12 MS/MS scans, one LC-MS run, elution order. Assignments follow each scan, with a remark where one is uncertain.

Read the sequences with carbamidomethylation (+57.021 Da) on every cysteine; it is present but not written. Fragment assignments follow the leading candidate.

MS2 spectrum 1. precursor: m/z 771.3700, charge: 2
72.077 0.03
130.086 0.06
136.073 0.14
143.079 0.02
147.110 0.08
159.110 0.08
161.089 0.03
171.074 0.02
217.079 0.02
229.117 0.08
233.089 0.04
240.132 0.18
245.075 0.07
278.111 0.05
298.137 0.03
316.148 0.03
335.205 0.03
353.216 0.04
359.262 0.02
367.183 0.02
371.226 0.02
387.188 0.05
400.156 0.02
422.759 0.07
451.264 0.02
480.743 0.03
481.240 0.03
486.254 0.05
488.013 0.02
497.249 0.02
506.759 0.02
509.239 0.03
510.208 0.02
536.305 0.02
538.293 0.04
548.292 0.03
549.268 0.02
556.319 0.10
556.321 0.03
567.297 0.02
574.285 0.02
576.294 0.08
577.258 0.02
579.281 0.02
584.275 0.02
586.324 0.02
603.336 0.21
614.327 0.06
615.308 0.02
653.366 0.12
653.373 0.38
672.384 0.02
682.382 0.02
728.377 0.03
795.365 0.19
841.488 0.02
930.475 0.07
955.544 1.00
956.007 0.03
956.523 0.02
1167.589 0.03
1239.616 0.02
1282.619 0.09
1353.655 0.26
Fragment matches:
- y6, 672.384
- y11, 1167.589
- y12 +D, 1282.619
- y13 +A, 1353.655
- y1-NH3, 130.086
- b2-H2O, 171.074
- a2, 161.089
Best candidate: STADGETAHAFGHLK
Chance of being right: 90%
Alternative assignments: -
Monoisotopic mass: 1540.7270 Da; Explained intensity: 11%; Measured neutral mass: 1540.725 Da; Order not shown by the fragments: S1-T2, G5-H9, A10-K15

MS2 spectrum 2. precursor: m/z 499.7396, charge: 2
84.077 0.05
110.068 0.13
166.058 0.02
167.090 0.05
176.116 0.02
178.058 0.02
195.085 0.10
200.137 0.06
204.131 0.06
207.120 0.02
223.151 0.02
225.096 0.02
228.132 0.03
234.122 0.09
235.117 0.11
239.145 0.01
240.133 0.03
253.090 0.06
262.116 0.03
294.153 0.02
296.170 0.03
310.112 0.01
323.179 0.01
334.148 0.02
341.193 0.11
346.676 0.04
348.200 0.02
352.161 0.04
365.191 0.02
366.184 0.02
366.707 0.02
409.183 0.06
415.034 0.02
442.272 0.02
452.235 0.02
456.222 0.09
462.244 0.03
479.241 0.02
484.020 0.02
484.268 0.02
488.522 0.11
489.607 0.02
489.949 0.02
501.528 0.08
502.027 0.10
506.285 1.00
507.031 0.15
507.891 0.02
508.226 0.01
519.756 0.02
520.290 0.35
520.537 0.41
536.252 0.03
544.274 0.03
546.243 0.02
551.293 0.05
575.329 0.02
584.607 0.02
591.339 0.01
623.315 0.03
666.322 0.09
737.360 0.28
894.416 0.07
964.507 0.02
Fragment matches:
- y4, 551.293
- y5 +D, 666.322
- y6 +A, 737.360
- b2 +NF, 262.116
- a2, 234.122
Best candidate: NFADNYVR
Chance of being right: 90%
Alternative assignments: -
Monoisotopic mass: 997.4617 Da; Explained intensity: 12%; Measured neutral mass: 997.465 Da; Order not shown by the fragments: N1-F2, N5-R8

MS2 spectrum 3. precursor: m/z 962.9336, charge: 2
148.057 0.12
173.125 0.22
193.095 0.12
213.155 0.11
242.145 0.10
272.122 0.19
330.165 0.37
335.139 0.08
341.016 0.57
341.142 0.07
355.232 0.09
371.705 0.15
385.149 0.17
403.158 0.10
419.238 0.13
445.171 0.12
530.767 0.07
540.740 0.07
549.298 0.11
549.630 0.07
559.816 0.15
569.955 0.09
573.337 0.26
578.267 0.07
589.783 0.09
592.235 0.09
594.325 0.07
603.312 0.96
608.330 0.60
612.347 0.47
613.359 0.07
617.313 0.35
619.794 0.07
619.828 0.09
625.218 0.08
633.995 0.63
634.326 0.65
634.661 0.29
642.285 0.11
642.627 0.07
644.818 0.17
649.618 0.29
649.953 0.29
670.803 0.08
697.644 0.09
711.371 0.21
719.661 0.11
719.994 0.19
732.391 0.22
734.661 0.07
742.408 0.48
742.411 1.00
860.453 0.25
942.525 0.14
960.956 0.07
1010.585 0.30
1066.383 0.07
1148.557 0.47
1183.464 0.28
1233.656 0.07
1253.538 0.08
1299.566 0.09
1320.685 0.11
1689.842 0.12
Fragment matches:
- y7, 742.411
- y9 +TV, 942.525
- y11 +YQ, 1233.656
- y12 +S, 1320.685
- b10, 1183.464
- y11-H2O²⁺, 608.330
- b9-H2O, 1066.383
Best candidate: GCEEESYQTVPAELANK
Chance of being right: 90%
Alternative assignments: -
Monoisotopic mass: 1923.8520 Da; Explained intensity: 17%; Measured neutral mass: 1923.853 Da; Order not shown by the fragments: G1-E5, Y7-Q8, T9-V10, P11-K17

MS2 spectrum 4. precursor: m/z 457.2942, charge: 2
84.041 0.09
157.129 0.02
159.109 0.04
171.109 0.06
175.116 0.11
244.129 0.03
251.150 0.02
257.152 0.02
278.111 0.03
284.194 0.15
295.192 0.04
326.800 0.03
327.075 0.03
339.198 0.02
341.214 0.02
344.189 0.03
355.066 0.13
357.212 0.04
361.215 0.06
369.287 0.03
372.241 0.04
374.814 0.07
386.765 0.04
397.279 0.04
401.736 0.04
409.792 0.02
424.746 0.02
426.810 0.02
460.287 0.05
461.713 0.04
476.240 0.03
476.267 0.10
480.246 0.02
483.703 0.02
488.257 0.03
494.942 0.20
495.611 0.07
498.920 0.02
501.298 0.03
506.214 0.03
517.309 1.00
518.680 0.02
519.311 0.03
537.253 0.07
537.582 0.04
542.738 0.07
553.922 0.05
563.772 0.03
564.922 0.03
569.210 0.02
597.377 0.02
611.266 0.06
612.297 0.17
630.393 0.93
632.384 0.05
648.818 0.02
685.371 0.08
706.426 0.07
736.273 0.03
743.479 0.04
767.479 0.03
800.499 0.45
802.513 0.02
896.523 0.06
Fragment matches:
- y1 +R, 175.116
- y3 +SV, 361.215
- y4 +V, 460.287
- y5 +G, 517.309
- y6 +I, 630.393
- y7 +I, 743.479
- y7²⁺, 372.241
- y8 +G, 800.499
- b2 +LG, 171.109
- b3 +I, 284.194
- b4 +I, 397.279
- y3-NH3, 344.189
- a4, 369.287
- int GVS, 244.129
- int IGVS, 357.212
Best candidate: LGIIGVSVR
Chance of being right: 99%
Alternative assignments: -
Monoisotopic mass: 912.5757 Da; Explained intensity: 57%; Measured neutral mass: 912.574 Da; Order not shown by the fragments: S7-V8

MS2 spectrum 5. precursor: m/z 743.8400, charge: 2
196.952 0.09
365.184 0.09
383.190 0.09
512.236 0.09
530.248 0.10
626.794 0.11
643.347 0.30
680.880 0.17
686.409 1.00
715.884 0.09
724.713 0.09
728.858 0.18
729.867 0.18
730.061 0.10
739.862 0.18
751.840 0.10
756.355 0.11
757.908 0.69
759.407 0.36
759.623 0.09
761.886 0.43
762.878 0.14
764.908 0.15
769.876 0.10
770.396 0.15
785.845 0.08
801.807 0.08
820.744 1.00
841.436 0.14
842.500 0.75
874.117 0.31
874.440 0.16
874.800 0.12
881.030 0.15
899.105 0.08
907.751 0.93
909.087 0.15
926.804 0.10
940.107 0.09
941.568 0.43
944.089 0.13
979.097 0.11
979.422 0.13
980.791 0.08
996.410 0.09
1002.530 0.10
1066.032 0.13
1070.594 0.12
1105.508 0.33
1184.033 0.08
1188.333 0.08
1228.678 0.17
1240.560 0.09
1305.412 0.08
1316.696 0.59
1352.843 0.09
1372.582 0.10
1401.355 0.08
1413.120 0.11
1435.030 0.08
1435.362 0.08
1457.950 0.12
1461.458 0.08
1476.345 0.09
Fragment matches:
- y9, 1105.508
- y10²⁺ +F, 626.794
Best candidate: YAFPCVDNPEFK
Chance of being right: 60%
Alternative assignments: -
Measured neutral mass: 1485.665 Da

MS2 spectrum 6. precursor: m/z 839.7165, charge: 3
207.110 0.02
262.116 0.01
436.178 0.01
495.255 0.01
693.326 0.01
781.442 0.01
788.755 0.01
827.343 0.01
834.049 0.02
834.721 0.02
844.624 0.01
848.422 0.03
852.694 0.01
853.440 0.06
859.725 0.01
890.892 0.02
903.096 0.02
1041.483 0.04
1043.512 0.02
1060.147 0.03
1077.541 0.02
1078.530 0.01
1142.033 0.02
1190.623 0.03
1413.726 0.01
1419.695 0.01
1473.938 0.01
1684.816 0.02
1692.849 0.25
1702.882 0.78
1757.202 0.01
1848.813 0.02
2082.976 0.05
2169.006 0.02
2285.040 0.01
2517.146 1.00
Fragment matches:
- y10, 1043.512
- y14, 1419.695
- y19²⁺, 1041.483
- y20 +S, 2169.006
- y21²⁺ +N, 1142.033
- b4, 436.178
- a2, 207.110
- prec-NH3³⁺, 834.049
- prec, 2517.146
Best candidate: SFNSPYCEISFAAANTDASHLSK
Chance of being right: 60%
Alternative assignments: -
Measured neutral mass: 2516.128 Da

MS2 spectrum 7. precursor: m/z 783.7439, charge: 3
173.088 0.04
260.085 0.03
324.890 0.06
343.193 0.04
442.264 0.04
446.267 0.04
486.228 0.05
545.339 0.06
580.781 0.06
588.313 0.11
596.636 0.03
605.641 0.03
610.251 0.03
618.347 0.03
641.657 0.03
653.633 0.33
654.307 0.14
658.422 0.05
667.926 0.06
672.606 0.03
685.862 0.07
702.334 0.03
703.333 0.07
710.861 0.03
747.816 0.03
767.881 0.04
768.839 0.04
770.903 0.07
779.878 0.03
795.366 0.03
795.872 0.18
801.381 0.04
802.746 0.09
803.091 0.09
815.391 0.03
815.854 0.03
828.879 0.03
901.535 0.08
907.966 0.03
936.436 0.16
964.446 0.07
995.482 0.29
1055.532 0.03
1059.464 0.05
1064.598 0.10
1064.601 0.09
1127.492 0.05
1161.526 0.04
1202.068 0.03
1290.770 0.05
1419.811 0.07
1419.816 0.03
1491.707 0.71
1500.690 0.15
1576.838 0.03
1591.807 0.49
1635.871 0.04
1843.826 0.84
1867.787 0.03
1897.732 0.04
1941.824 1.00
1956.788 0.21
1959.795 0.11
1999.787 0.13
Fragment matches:
- y5, 618.347
- y8 +GII, 901.535
- y9 +Y, 1064.598
- y11 +LI, 1290.770
- y12 +E, 1419.811
- y14 +DT, 1635.871
- b5, 486.228
- b10, 1059.464
- y8-H2O²⁺, 442.264
- b15-NH3²⁺, 801.381
Best candidate: KQGGDIDDTELIYGIIVDKEK
Chance of being right: 90%
Alternative assignments: -
Monoisotopic mass: 2348.2111 Da; Explained intensity: 8%; Measured neutral mass: 2348.210 Da; Order not shown by the fragments: K1-D5, I6-D7, D8-T9, G14-I16, V17-K21

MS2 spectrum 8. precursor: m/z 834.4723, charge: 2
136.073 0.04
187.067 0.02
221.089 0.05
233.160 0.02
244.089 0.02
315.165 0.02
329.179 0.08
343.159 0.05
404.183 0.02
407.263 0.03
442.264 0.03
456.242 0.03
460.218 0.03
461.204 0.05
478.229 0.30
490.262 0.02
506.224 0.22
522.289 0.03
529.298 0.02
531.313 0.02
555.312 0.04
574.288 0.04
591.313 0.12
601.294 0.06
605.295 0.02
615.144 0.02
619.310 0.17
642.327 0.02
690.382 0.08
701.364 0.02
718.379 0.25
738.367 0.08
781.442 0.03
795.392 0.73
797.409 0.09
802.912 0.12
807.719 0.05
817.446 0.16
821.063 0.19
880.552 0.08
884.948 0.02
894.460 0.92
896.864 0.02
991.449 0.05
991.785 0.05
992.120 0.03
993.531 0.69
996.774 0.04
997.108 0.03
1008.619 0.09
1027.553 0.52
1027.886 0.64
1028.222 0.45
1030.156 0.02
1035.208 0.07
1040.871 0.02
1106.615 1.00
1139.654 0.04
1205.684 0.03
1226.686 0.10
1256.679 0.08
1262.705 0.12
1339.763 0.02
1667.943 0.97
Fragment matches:
- y8, 880.552
- y10 +GA, 1008.619
- y11 +M, 1139.654
- y12 +S, 1226.686
- y13 +I, 1339.763
- b3 +SLQ, 329.179
- b4 +I, 442.264
- b5 +S, 529.298
- b6-H2O, 642.327
- prec, 1667.943
Best candidate: SLQISMGAPVIIDVPK
Chance of being right: 90%
Alternative assignments: -
Monoisotopic mass: 1666.9328 Da; Explained intensity: 15%; Measured neutral mass: 1666.930 Da; Order not shown by the fragments: S1-Q3, G7-A8, P9-K16

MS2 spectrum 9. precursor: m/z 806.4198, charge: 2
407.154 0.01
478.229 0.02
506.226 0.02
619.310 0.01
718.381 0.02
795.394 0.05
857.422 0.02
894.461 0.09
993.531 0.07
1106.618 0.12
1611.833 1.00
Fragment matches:
- y7, 795.394
- y8 +V, 894.461
- y9 +V, 993.531
- y10 +L, 1106.618
- b4, 407.154
- b5 +V, 506.226
- b6 +L, 619.310
- b7 +V, 718.381
- a5, 478.229
- prec, 1611.833
Best candidate: YGEGVLVVGSEDLFK
Chance of being right: 90%
Alternative assignments: -
Monoisotopic mass: 1610.8192 Da; Explained intensity: 99%; Measured neutral mass: 1610.825 Da; Order not shown by the fragments: Y1-G4, G9-K15

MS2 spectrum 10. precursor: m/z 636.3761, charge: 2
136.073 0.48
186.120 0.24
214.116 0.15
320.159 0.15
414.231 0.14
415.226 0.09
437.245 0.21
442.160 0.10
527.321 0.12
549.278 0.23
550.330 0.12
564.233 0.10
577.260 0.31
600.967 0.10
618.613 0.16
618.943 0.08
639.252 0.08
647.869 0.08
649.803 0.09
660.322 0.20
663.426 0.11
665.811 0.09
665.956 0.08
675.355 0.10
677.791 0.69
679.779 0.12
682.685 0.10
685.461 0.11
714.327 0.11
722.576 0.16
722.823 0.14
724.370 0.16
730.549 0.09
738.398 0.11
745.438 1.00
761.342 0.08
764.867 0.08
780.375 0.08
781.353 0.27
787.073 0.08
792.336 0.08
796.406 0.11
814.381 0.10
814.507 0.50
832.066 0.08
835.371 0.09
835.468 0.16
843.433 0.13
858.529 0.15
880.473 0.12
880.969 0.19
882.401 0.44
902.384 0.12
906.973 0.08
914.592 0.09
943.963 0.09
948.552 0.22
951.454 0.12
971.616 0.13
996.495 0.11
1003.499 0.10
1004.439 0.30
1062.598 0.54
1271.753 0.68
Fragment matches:
- y7, 745.438
- y8 +I, 858.529
- y9 +L, 971.616
- b5, 414.231
- b6 +I, 527.321
- prec, 1271.753
Best candidate: GGSVLIPVFAVGR
Chance of being right: 90%
Alternative assignments: -
Monoisotopic mass: 1270.7398 Da; Explained intensity: 19%; Measured neutral mass: 1270.738 Da; Order not shown by the fragments: G1-V4, P7-R13

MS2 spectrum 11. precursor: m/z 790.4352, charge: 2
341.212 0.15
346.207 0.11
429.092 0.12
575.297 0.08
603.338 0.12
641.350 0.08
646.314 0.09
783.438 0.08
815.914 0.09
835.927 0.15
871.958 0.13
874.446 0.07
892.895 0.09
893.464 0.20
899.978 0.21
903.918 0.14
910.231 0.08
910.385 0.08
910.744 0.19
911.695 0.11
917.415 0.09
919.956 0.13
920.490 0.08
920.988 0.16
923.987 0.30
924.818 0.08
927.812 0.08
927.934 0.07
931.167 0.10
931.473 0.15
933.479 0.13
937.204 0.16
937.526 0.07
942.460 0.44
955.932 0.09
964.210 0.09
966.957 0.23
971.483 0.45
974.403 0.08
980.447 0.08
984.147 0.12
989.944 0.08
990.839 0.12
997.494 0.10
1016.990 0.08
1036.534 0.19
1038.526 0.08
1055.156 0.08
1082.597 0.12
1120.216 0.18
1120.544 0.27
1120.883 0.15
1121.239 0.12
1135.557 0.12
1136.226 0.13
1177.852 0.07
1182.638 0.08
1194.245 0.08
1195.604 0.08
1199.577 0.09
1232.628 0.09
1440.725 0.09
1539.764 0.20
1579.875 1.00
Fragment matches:
- y3 +PPK, 341.212
- y8, 783.438
- y11 +GEI, 1082.597
- prec, 1579.875
Best candidate: GLDIVGEIGSAINPPK
Chance of being right: 60%
Alternative assignments: -
Measured neutral mass: 1578.856 Da

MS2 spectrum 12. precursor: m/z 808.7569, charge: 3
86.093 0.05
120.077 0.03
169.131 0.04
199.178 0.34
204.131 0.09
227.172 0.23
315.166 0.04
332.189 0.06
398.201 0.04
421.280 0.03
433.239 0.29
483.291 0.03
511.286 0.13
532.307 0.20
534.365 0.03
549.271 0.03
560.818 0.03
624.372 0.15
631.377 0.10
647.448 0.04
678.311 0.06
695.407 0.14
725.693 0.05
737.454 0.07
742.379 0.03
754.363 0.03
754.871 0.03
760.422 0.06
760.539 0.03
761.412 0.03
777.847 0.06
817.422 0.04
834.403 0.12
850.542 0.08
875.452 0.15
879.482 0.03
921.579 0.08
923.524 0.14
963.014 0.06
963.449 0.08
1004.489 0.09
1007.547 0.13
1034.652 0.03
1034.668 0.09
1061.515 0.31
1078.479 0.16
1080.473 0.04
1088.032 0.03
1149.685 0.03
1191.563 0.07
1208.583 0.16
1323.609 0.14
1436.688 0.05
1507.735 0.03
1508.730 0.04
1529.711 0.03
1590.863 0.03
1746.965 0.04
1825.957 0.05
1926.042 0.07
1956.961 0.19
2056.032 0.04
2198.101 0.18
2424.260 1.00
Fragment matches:
- y4, 549.271
- y5 +E, 678.311
- y7 +GV, 834.403
- y8 +E, 963.449
- y9 +D, 1078.479
- y10 +I, 1191.563
- y19, 2198.101
- b2 +LI, 227.172
- b4 +PP, 421.280
- b5 +L, 534.365
- b6 +I, 647.448
- b7 +I, 760.539
- b14, 1590.863
- b16 +GV, 1746.965
- a2, 199.178
- prec, 2424.260
Best candidate: LIPPLIITDEQIDEGVECLEK
Chance of being right: 99%
Alternative assignments: -
Monoisotopic mass: 2423.2505 Da; Explained intensity: 39%; Measured neutral mass: 2423.249 Da; Order not shown by the fragments: T8-Q11, G15-V16, C18-K21

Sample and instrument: The sample derives from Cuniculiplasma divulgatum. The study asks how the acidophilic archaeon Cuniculiplasma divulgatum responds to a short cold shock. Triplicate exponential cultures grown at 37 °C were split; one half was placed at 0 °C for 3 h while the other half stayed at 37 °C, and intracellular proteomes were compared by label-free quantification. Cells bead-beaten in ammonium bicarbonate with protease inhibitors; RapiGest denaturation, DTT/iodoacetamide, overnight trypsin digestion; glycophosphorylase B standard spiked; nanoACQUITY UPLC with SYNAPT G2-Si label-free quantification. The sample: strain: S5 (JCM 30642T); material: cells; medium: modified DSMZ medium 88. enzyme=trypsin.